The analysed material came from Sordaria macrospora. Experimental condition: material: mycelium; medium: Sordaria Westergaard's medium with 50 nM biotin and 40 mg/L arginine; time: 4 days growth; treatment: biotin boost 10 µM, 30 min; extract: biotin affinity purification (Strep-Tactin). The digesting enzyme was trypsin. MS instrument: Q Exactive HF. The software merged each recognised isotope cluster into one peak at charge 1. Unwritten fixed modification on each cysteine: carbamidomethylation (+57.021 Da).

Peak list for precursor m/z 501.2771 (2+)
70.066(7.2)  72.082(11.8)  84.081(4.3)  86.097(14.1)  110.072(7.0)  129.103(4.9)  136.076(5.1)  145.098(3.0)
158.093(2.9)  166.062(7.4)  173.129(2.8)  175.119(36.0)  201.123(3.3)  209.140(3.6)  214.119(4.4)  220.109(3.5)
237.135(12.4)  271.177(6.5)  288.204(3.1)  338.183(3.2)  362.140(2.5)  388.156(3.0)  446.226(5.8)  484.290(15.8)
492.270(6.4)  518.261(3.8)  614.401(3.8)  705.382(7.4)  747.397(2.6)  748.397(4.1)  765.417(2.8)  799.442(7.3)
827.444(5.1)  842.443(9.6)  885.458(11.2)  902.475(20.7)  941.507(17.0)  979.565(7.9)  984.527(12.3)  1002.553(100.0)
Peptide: VHELNVIR plus a sodium ion in place of a proton (+21.982 Da), site not determined
Estimated confidence: high, 90%
Lower-ranked matches: nothing close
Species: Sordaria macrospora
Observed mass: 1000.540 Da
Annotation: 175.12 (y1), 288.20 (y2), 614.40 (y5), 765.42 (y6), 902.48 (y7), 237.14 (b2), 388.16 (b3), 827.44 (b7), 158.09 (y1-NH3), 271.18 (y2-NH3), 484.29 (y4-NH3), 748.40 (y6-NH3), 885.46 (y7-NH3), 209.14 (a2), 799.44 (a7), 492.27 (precursor-H2O(2+)), 214.12 (internal NV), 72.08 (immonium V), 86.10 (immonium L/I), 110.07 (immonium H)